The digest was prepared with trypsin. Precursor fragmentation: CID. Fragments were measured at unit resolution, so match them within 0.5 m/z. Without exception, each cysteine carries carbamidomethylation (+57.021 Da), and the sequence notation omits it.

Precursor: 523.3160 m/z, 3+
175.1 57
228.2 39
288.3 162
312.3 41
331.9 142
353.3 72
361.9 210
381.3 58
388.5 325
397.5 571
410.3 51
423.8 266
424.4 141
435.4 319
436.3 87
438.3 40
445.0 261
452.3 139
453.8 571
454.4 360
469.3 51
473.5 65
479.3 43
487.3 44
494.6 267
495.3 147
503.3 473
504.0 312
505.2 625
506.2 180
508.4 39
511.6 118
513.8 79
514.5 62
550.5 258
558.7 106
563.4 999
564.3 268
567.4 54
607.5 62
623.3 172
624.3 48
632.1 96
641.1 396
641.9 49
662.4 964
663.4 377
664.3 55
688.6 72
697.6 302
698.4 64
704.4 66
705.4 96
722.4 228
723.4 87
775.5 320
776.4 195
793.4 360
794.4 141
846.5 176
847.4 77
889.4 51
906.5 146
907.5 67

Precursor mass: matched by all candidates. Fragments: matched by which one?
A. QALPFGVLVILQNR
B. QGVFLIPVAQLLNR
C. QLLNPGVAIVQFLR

C, that is, QLLNPGVAIVQFLR. b and y ions matched in the spectrum: 3 for A, 1 for B and 19 for C.

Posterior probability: 99%
Peak annotations: 175.1 (y(1)), 288.3 (y(2)), 331.9 (y(5)(2+)), 361.9 (b(7)(2+)), 388.5 (b(8)-H2O(2+) or y(6)(2+)), 397.5 (b(8)(2+)), 423.8 (y(7)(2+)), 435.4 (y(3)), 436.3 (y(3) M+1), 452.3 (b(4)-NH3), 453.8 (b(9)(2+)), 469.3 (b(4)), 473.5 (y(8)(2+)), 503.3 (b(10)(2+)), 550.5 (y(10)(2+)), 563.4 (y(4)), 564.3 (y(4) M+1), 567.4 (b(11)(2+)), 607.5 (y(11)(2+)), 623.3 (b(6)), 624.3 (b(6) M+1), 632.1 (b(12)-H2O(2+)), 641.1 (b(12)(2+)), 662.4 (y(5)), 663.4 (y(5) M+1), 688.6 (b(13)-H2O(2+)), 697.6 (b(13)(2+)), 704.4 (b(7)-H2O), 705.4 (b(7)-NH3), 722.4 (b(7)), 723.4 (b(7) M+1), 775.5 (y(6)), 776.4 (y(6) M+1), 793.4 (b(8)), 794.4 (b(8) M+1), 846.5 (y(7)), 847.4 (y(7) M+1), 906.5 (b(9)), 907.5 (b(9) M+1)